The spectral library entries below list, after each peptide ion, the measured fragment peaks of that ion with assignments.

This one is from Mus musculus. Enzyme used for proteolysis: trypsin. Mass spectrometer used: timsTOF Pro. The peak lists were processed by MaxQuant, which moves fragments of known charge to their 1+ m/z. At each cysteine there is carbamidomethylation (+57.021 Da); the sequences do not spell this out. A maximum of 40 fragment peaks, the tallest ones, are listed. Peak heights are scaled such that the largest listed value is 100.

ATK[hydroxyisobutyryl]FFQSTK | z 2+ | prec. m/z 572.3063
(317.217) 2
(328.222) 3
(335.194) 5 y3
(369.215) 5 b3-18
(387.224) 6 b3
(435.253) 2
(441.309) 1
(466.782) 1
(484.692) 1
(490.702) 1
(508.185) 2
(527.784) 2 y8-18(2+)
(534.294) 3 b4
(541.759) 1
(543.256) 1
(549.315) 2
(554.293) 1
(554.658) 1
(588.320) 1
(610.321) 8 y5
(680.302) 5
(688.435) 1
(703.339) 4
(739.362) 1
(757.387) 38 y6
(777.343) 1
(816.422) 13
(835.504) 3
(866.445) 1
(924.420) 1
(945.533) 2
(957.415) 1
(971.522) 28 y7
(1030.543) 5
(1072.561) 7 y8
(1082.559) 2
(1109.579) 2
(1125.593) 18
(1143.613) 100 prec
(1146.564) 7
Reliability: probable, 90%